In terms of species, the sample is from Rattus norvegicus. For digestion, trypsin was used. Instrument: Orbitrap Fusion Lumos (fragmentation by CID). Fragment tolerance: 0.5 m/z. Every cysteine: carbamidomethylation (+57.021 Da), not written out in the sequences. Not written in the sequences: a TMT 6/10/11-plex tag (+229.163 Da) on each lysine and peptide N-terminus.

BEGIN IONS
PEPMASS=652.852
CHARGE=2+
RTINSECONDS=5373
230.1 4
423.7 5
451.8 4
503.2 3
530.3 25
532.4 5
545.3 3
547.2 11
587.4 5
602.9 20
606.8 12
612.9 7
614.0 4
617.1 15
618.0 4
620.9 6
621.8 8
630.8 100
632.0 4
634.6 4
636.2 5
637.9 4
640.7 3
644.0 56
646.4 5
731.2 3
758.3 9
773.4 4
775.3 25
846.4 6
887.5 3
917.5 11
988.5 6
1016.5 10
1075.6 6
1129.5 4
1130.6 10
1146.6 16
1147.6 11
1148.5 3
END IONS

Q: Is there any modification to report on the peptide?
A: No, none.

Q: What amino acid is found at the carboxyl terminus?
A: R, arginine.

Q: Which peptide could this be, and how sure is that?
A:
  STEVEAAVNR (secure, 99%)

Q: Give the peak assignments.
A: {"644.0": "prec-H2O²⁺", "530.3": "y5", "775.3": "b5", "547.2": "b3", "917.5": "b7", "1130.6": "b9", "1016.5": "b8", "758.3": "y7", "846.4": "b6", "646.4": "b4", "887.5": "y8"}